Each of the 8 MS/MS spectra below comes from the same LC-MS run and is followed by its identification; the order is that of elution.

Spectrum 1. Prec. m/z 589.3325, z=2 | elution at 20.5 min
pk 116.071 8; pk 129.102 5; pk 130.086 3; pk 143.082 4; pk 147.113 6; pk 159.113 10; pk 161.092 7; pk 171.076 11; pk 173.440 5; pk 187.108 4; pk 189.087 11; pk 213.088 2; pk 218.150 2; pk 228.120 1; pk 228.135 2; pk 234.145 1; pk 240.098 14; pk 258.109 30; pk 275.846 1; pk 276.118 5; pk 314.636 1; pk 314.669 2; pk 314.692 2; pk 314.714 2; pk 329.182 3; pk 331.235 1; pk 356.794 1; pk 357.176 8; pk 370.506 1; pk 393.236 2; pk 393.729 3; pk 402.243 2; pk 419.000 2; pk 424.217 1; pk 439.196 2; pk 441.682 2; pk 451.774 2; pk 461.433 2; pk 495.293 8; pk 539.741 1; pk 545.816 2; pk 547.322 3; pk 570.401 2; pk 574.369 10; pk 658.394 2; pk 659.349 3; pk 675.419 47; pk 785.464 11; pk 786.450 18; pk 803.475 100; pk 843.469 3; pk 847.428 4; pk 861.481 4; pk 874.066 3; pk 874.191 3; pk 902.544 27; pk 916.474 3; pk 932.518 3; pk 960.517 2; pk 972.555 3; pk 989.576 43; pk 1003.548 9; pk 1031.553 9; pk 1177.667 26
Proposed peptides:
#1 STSVQTSRLAK - 0.99
Matched intensity: 78%
Bond coverage: 9 of 10
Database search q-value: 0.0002
Residues whose order the peaks leave open: S7-R8
Assigned peaks:
y7: 803.475
y6: 675.419
y9: 989.576
b3-H2O: 258.109
y8: 902.544
y7-NH3: 786.450
y7-H2O: 785.464
b2-H2O: 171.076
b2: 189.087
internal-SV-CO: 159.113
y5: 574.369
b10: 1031.553
y9++: 495.293
b4-H2O: 357.176
a2: 161.092
y1: 147.113
b3: 276.118
y1-H2O: 129.102
b8: 847.428
internal-SV: 187.108
y1-NH3: 130.086
y9-NH3: 972.555
y7-NH3++: 393.729
a9: 932.518
internal-VQT: 329.182
b9: 960.517
y6-NH3: 658.394
y8++: 451.774
y7++: 402.243
y7-H2O++: 393.236
y2: 218.150
y10++: 545.816
internal-VQ: 228.135
b8++: 424.217
y3: 331.235

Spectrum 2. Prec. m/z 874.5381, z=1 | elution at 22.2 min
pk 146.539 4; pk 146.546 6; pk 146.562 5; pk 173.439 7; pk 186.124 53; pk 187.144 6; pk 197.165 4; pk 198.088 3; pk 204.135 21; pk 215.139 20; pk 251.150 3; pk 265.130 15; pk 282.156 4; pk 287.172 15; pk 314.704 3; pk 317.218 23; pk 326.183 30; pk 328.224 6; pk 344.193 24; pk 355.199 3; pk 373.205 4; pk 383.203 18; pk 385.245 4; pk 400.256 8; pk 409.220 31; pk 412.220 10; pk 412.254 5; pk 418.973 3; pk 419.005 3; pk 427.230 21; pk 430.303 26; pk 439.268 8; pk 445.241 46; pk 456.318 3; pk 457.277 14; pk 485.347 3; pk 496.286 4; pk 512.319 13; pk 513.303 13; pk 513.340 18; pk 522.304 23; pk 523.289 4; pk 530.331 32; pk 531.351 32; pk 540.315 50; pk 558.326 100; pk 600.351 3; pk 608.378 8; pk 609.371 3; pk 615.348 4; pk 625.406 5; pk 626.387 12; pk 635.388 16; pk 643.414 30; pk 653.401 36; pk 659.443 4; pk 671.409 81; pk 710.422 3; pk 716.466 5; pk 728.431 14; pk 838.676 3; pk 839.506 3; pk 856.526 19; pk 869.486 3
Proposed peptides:
#1 GTGKTLIGK - 0.99
Matched intensity: 73%
Bond coverage: 7 of 8
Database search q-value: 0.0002
Residues whose order the peaks leave open: G1-T2
Assigned peaks:
b6: 558.326
b7: 671.409
y2-H2O: 186.124
b6-H2O: 540.315
b5: 445.241
b7-H2O: 653.401
a6: 530.331
y5: 531.351
a7: 643.414
b4-H2O: 326.183
y4: 430.303
b4: 344.193
y3: 317.218
b5-H2O: 427.230
y2: 204.135
internal-TL: 215.139
precursor-H2O: 856.526
y5-H2O: 513.340
internal-TGK: 287.172
b8: 728.431
internal-GKTL: 400.256
internal-TL-CO: 187.144
internal-TLI: 328.224
y7: 716.466
internal-TLIG: 385.245
y6: 659.443
b8-H2O: 710.422
internal-KTLI: 456.318

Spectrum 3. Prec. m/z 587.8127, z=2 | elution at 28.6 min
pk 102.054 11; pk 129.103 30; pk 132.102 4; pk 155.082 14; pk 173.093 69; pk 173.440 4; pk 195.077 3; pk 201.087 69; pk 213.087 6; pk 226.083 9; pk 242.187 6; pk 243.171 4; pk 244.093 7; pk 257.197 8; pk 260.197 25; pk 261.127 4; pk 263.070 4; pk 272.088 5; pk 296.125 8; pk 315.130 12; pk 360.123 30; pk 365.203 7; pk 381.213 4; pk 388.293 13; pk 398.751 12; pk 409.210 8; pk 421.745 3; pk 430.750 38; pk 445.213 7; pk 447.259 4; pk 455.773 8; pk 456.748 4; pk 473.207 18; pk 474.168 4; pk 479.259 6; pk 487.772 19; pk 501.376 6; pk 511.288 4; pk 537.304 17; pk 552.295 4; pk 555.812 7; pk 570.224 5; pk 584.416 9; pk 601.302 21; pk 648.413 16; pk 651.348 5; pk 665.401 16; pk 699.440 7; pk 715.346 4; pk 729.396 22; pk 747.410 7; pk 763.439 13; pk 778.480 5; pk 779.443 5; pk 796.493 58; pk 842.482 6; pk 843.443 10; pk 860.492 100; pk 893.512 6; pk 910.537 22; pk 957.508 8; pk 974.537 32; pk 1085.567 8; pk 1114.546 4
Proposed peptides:
#1 AENPDM(+15.99)LKKL - 0.99
Matched intensity: 80%
Bond coverage: 9 of 9
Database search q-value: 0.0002
Residues whose order the peaks leave open: none
Assigned peaks:
y7: 860.492
b2: 201.087
a2: 173.093
y7-CH4SO: 796.493
y7++: 430.750
y8: 974.537
internal-PDM(+15.99): 360.123
y2: 260.197
internal-PDM(+15.99)LKK: 729.396
y8-CH4SO: 910.537
internal-PDM(+15.99)LK: 601.302
y8++: 487.772
internal-PDM(+15.99)L: 473.207
y5: 648.413
y6: 763.439
y3: 388.293
b3: 315.130
y7-CH4SO++: 398.751
Imm-E: 102.054
internal-EN-H2O: 226.083
y5-CH4SO: 584.416
y8-CH4SO++: 455.773
internal-KK: 257.197
y8-NH3: 957.508
y9-H2O: 1085.567
precursor-CH4SO++: 555.812
internal-EN: 244.093
y6-CH4SO: 699.440
y7-H2O: 842.482
y8-NH3++: 479.259
y2-H2O: 242.187
internal-PD: 213.087
y4: 501.376
y9++: 552.295
y2-NH3: 243.171
internal-NPDM(+15.99): 474.168
internal-DM(+15.99): 263.070
internal-M(+15.99)L: 261.127
y1: 132.102
y7-H2O++: 421.745

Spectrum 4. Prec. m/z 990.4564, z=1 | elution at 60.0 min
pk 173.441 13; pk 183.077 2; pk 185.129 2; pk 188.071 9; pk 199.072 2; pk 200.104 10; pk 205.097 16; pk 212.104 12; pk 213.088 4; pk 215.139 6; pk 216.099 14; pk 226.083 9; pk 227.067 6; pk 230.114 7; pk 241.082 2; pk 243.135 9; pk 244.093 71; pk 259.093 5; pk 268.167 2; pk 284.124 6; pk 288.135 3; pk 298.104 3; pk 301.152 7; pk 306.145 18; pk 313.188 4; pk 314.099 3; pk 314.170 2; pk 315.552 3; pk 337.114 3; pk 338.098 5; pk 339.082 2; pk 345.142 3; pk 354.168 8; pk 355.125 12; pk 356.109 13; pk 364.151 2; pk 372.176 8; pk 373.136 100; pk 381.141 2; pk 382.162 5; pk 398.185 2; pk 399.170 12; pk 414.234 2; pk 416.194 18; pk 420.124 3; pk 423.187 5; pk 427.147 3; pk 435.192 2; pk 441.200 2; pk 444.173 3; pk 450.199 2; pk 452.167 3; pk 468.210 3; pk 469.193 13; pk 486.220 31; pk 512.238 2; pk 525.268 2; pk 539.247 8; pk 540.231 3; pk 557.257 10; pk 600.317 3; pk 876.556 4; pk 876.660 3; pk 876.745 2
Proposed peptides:
#1 NEELAQTW - 0.99
Matched intensity: 72%
Bond coverage: 6 of 7
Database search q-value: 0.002
Residues whose order the peaks leave open: N1-E2
Assigned peaks:
b3: 373.136
b2: 244.093
b4: 486.220
y3-H2O: 416.194
y2: 306.145
y1: 205.097
a2: 216.099
b4-NH3: 469.193
internal-QT-H2O: 212.104
internal-AQ: 200.104
b5: 557.257
internal-EL: 243.135
internal-EEL: 372.176
internal-EEL-H2O: 354.168
b5-H2O: 539.247
internal-QT: 230.114
internal-AQT: 301.152
internal-EL-CO: 215.139
internal-EE: 259.093
internal-LAQ: 313.188
b4-H2O: 468.210
y2-H2O: 288.135
b5-NH3: 540.231
y5-H2O: 600.317
a3: 345.142
internal-ELA: 314.170
internal-LA: 185.129
internal-LAQT: 414.234
internal-EE-H2O: 241.082

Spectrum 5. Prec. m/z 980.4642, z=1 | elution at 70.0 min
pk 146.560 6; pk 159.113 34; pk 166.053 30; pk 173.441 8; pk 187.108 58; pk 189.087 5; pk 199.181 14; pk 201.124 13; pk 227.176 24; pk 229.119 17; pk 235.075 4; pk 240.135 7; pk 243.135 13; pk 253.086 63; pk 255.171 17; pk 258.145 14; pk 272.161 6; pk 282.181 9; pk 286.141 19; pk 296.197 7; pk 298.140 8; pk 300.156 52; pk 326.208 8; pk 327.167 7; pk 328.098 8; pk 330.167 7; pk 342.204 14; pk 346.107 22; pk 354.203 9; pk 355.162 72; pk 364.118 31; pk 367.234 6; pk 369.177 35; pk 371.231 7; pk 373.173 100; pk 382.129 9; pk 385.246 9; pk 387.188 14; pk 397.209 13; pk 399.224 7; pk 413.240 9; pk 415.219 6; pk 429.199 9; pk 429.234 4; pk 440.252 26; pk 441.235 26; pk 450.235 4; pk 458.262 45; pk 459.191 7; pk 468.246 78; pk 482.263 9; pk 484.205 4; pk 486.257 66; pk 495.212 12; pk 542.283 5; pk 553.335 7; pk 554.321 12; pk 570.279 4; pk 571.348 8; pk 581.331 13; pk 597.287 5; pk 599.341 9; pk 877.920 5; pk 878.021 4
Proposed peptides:
#1 SVADLIESM(+15.99) - 0.99
Matched intensity: 71%
Bond coverage: 7 of 8
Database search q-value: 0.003
Residues whose order the peaks leave open: S1-V2
Assigned peaks:
b4: 373.173
b5-H2O: 468.246
b4-H2O: 355.162
b5: 486.257
y2: 253.086
b2: 187.108
internal-ADL: 300.156
a5: 458.262
a2: 159.113
y3-H2O: 364.118
y1: 166.053
internal-LI: 227.176
internal-VAD: 286.141
internal-DL: 229.119
b3: 258.145
internal-DLI: 342.204
internal-LI-CO: 199.181
internal-DL-CO: 201.124
b6-H2O: 581.331
internal-IE: 243.135
y4: 495.212
y3: 382.129
internal-ADLI: 413.240
b6: 599.341
a6: 571.348
internal-IES: 330.167
internal-VADL: 399.224
y2-CH4SO: 189.087
y2-H2O: 235.075

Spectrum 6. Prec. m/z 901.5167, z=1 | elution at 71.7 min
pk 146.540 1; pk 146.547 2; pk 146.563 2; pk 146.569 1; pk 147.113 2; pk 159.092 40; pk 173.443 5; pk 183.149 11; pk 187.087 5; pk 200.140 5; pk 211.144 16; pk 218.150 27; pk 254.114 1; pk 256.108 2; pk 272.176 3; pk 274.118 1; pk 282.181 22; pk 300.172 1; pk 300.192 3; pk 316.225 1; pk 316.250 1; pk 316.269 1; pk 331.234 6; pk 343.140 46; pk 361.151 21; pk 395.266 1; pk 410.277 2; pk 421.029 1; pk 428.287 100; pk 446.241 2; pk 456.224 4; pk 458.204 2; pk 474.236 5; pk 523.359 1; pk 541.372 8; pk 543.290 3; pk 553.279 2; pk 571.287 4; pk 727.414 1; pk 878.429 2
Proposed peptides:
#1 SSWLPLAK - 0.99
Matched intensity: 79%
Bond coverage: 5 of 7
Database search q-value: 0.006
Residues whose order the peaks leave open: S1-W3
Assigned peaks:
y4: 428.287
Imm-W: 159.092
y2: 218.150
internal-PLA: 282.181
b3: 361.151
internal-LP: 211.144
internal-LP-CO: 183.149
y5: 541.372
y3: 331.234
b4: 474.236
y2-H2O: 200.140
b5: 571.287
b4-H2O: 456.224
internal-WL-CO: 272.176
a5: 543.290
y4-H2O: 410.277
y1: 147.113
b5-H2O: 553.279
internal-SW-H2O: 256.108
a4: 446.241
internal-WL: 300.172
internal-LPLA: 395.266
internal-SW: 274.118

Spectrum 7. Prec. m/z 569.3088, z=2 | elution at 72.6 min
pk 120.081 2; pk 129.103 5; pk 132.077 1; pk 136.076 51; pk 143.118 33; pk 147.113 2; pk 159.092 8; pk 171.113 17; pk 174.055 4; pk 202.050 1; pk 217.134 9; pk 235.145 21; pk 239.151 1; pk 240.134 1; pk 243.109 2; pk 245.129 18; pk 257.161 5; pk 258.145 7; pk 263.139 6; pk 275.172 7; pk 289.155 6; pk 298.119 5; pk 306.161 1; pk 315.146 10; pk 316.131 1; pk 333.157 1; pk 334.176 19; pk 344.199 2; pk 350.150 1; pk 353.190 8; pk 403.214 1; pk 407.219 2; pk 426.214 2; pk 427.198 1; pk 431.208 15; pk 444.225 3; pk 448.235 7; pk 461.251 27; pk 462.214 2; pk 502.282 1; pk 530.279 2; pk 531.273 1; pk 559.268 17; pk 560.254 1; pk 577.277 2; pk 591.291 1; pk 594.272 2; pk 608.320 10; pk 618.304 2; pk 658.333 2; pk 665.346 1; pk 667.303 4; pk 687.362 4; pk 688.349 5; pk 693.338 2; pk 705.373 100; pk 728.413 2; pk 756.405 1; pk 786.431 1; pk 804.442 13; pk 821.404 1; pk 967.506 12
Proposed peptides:
#1 AVYVPFWQK - 0.99
Matched intensity: 87%
Bond coverage: 7 of 8
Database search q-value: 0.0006
Residues whose order the peaks leave open: A1-V2
Assigned peaks:
y5: 705.373
Imm-Y: 136.076
a2: 143.118
y3: 461.251
internal-VY-CO: 235.145
b3: 334.176
internal-PF: 245.129
internal-PFWQ: 559.268
b2: 171.113
internal-PFW: 431.208
y6: 804.442
y7: 967.506
y4: 608.320
internal-WQ: 315.146
internal-PF-CO: 217.134
Imm-W: 159.092
y5++: 353.190
y2-NH3: 258.145
y2: 275.172
internal-VY: 263.139
y2-H2O: 257.161
y1-H2O: 129.103
y5-NH3: 688.349
y3-NH3: 444.225
internal-VPFW: 530.279
Imm-F: 120.081
y1: 147.113
internal-FWQ: 462.214
internal-VPF: 344.199
y4-NH3: 591.291

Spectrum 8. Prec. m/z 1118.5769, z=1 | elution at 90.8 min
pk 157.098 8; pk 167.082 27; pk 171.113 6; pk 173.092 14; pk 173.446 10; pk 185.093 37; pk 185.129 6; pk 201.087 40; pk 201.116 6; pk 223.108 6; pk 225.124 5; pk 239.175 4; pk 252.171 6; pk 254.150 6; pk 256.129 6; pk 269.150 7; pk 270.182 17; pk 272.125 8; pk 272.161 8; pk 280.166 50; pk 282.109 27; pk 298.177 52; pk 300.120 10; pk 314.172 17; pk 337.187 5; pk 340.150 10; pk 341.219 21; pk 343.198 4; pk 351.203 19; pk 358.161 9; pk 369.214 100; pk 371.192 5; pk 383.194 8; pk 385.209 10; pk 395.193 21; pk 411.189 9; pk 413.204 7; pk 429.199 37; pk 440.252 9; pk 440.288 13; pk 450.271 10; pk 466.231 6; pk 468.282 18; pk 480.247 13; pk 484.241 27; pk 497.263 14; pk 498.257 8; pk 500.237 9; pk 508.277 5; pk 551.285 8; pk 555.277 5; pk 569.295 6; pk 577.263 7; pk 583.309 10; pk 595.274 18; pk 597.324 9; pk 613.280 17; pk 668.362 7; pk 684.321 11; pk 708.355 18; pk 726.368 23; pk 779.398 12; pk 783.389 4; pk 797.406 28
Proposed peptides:
#1 AELDPSIAVGF - 0.99
Matched intensity: 57%
Bond coverage: 7 of 10
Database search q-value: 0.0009
Residues whose order the peaks leave open: A1-E2, P5-S6, G10-F11
Assigned peaks:
internal-PSIA: 369.214
internal-PSI: 298.177
internal-PSI-H2O: 280.166
b2: 201.087
b4: 429.199
b8: 797.406
internal-DPS-H2O: 282.109
b7: 726.368
internal-IAVG: 341.219
b7-H2O: 708.355
internal-PSIAV: 468.282
b6-H2O: 595.274
b3: 314.172
b6: 613.280
a2: 173.092
b8-H2O: 779.398
internal-ELD-H2O: 340.150
internal-DPS: 300.120
internal-ELD: 358.161
internal-SIA: 272.161
internal-LDPS: 413.204
y2: 223.108
internal-SIA-H2O: 254.150

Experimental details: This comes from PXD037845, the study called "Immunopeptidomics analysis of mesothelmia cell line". Sample species: Homo sapiens. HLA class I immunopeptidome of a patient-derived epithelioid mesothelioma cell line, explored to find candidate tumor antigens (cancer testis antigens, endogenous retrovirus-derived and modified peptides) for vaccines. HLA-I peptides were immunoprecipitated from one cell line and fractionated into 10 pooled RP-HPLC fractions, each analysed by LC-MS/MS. Digestion protocol: none (no protease). The mass spectrometer was Orbitrap Fusion.